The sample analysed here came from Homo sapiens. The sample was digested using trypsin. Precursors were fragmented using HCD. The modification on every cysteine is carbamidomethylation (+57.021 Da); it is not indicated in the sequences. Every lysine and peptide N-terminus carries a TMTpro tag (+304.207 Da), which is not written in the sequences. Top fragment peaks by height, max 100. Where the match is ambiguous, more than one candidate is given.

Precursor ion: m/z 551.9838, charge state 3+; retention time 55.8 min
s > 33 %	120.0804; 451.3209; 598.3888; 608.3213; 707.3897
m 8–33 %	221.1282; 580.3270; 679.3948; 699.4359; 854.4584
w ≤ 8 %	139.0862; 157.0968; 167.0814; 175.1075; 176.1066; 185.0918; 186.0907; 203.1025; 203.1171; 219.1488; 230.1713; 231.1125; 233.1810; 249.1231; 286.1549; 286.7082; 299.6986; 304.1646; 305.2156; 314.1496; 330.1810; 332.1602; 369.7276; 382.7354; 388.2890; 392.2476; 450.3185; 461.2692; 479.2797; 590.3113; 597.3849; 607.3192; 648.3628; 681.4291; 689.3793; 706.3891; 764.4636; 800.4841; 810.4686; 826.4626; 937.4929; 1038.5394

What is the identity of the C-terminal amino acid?
Lysine, K.

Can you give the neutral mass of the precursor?
1652.930 Da = 3 × (m/z − 1.00728).

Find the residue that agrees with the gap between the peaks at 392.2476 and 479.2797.
Gap: 87.0321 | Match: serine (S) | Residue mass: 87.0320

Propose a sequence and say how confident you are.
SSEVFTTFK (0.99)

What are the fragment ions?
{"120.08": "F immonium", "175.11": "int TT-CO", "185.09": "int TT-H2O", "203.10": "int TT", "221.13": "int FT-CO", "231.11": "int FT-H2O", "249.12": "int FT", "299.70": "y2++", "305.22": "whole tag", "392.25": "b1+", "451.32": "y1+", "461.27": "b2-H2O+", "479.28": "b2+", "580.33": "a3+", "590.31": "b3-H2O+", "598.39": "y2+", "608.32": "b3+", "679.39": "a4+", "681.43": "y3-H2O+", "689.38": "b4-H2O+", "699.44": "y3+", "707.39": "b4+", "800.48": "y4+", "826.46": "a5+", "854.46": "b5+", "937.49": "b6-H2O+", "1038.54": "b7-H2O+"}

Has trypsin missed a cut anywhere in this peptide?
It has none.

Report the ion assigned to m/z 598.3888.
It is y2+ at m/z 598.3888: the last 2 residues (FK), charge 1+.

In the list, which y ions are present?
y1, y2, y3 and y4.

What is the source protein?
Alpha-taxilin (TXLNA, P40222), residues 404 to 412.